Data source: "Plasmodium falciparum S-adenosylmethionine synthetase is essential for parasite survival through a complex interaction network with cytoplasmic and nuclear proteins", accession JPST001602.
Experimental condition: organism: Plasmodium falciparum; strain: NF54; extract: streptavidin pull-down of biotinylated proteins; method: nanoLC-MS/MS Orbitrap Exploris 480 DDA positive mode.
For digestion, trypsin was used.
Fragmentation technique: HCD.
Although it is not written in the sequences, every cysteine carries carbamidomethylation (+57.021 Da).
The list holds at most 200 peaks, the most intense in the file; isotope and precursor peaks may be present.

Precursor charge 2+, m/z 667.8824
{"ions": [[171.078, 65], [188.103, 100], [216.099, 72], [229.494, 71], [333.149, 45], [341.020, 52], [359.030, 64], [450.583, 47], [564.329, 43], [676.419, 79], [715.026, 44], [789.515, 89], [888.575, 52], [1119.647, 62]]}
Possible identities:
#1 NTSGSVITTILTK (0.90)
Chemical formula: C57H103N15O21
Error: +3.7 ppm
Matched intensity: 51%
Cleavages seen: 4 of 12
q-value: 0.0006
Stretches of unproven order: N1-T2, S3-S5, T8-K13
Labelled peaks: {"188.103": "a2", "216.099": "b2", "676.419": "y6", "789.515": "y7", "888.575": "y8", "1119.647": "y11"}